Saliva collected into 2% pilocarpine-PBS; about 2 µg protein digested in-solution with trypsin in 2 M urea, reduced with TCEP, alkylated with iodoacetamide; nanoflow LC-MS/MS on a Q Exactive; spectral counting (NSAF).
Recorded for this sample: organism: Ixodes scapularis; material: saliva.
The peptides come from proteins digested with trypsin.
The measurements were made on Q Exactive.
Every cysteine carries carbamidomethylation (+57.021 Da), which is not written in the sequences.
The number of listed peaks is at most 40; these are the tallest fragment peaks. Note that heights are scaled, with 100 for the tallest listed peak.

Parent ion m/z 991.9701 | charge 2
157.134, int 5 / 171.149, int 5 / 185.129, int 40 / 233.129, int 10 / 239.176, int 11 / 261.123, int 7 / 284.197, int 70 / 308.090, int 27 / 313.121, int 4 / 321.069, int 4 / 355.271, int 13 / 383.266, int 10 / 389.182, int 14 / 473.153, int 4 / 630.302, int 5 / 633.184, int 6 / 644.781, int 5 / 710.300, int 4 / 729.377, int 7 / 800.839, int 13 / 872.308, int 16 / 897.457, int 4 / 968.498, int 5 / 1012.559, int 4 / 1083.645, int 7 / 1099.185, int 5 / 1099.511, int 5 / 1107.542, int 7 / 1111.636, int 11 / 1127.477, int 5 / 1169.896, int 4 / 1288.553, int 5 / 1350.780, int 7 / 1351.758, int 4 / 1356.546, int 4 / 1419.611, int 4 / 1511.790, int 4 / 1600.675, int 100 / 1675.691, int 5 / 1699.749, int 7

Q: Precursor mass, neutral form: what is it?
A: 1981.926 Da = 2 × (m/z − 1.00728).

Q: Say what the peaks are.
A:
157.13  a2
185.13  b2
284.20  b3
313.12  y2
321.07  int. CC
355.27  a4
383.27  b4
473.15  y3
630.30  int. PFNDR
633.18  y4
800.84  y13++
872.31  y7
1012.56  b9
1111.64  b10
1127.48  y9
1356.55  y11
1600.68  y13
1699.75  y14

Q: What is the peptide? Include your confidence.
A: IAVVPFNDRVPAACCMY (0.99)